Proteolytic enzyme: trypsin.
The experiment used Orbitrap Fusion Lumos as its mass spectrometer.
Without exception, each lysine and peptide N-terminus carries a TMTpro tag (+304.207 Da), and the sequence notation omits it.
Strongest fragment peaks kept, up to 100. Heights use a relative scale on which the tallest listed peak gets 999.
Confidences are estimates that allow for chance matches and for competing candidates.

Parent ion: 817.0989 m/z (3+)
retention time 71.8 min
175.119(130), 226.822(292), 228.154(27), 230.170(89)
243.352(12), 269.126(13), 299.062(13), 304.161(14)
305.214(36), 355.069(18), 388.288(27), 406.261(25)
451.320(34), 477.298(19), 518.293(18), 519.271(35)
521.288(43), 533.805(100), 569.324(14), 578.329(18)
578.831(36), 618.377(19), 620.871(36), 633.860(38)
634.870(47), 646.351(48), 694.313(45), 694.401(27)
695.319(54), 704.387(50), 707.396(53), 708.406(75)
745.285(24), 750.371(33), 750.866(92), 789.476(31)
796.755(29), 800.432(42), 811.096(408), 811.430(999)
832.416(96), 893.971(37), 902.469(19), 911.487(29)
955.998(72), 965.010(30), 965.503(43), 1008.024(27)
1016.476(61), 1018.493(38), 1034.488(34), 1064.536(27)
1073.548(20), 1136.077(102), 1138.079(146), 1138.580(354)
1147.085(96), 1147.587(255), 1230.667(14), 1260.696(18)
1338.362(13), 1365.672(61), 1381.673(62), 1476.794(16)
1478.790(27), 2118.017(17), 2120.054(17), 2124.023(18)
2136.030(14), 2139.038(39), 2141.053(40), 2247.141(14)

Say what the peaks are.
175.119: y1 +R, 304.161: y2 +E, 518.293: y4 +TI, 646.351: y5 +Q, 832.416: y7 +GE, 1034.488: y8 +W[Oxidation], 1381.673: y11 +SLF, 965.010: y13^2+ +KD, 406.261: b1 +T, 521.288: b2 +D, 477.298: b3^2+ +K, 578.329: b5^2+ +DS, 634.870: b6^2+ +L, 708.406: b7^2+ +F, 902.469: b10^2+ +W[Oxidation]GE, 1138.079: b14^2+, 1016.476: y8-H2O, 955.998: y13-H2O^2+, 569.324: b5-H2O^2+, 800.432: b8-H2O^2+, 1008.024: b12-H2O^2+, 811.096: p-H2O^3+, 811.430: p-NH3^3+, 305.214: whole tag, 965.503: y13^2+ iso1, 1138.580: b14^2+ iso1

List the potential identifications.
1. TDKDSLFW[Oxidation]GEQTIER: 0.90

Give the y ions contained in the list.
y1, y2, y4, y5, y7, y8, y11 and y13.

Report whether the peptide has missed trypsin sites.
1, on the C-terminal side of K3.

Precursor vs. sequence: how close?
The error is -1.4 ppm relative to the theoretical m/z of 817.1000.